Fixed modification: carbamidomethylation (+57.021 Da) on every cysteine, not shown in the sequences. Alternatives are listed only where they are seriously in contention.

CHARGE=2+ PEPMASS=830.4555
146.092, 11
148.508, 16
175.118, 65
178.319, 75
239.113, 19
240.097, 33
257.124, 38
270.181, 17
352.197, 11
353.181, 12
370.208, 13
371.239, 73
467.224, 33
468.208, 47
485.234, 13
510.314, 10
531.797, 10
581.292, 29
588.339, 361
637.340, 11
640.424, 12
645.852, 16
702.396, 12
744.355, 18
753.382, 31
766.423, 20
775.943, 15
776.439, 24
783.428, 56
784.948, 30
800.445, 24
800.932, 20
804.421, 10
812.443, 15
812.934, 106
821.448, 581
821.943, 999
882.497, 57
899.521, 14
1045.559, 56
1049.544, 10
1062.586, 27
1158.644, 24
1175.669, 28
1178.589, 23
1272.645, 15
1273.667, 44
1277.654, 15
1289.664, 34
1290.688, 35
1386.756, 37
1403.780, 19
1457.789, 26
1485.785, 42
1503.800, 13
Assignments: 175.12: y1; 371.24: y3; 640.42: y5; 899.52: y7; 1062.59: y8; 531.80: y8^2; 1175.67: y9; 588.34: y9^2; 1290.69: y10; 645.85: y10^2; 1403.78: y11; 702.40: y11^2; 766.42: y12^2; 257.12: b2; 370.21: b3; 485.23: b4; 1289.66: b10; 1485.79: b12; 510.31: y4-NH3; 783.43: y6-NH3; 882.50: y7-NH3; 1045.56: y8-NH3; 1158.64: y9-NH3; 1273.67: y10-NH3; 637.34: y10-NH3^2; 1386.76: y11-NH3; 239.11: b2-H2O; 240.10: b2-NH3; 352.20: b3-H2O; 353.18: b3-NH3; 467.22: b4-H2O; 468.21: b4-NH3; 581.29: b5-NH3; 744.36: b6-NH3; 1272.65: b10-NH3; 1457.79: a12; 821.45: prec-H2O^2; 821.94: prec-NH3^2
Candidate sequences:
1. QQLDLYVCLRPVR | 99%
Chemical formula: C73H122N22O20S
Mass error: +2.3 ppm
Intensity explained: 87%
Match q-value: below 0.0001
Observed mass: 1658.896 Da
Order not shown by the fragments: V7-C8, L9-R10, P11-V12

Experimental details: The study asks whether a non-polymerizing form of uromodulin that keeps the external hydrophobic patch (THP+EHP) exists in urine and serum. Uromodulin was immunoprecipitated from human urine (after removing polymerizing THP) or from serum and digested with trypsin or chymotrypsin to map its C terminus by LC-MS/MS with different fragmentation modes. Sample details: organism: Homo sapiens; method: Orbitrap Fusion Lumos, trypsin digest, EThcD. enzyme=trypsin. Fragmentation mode: HCD.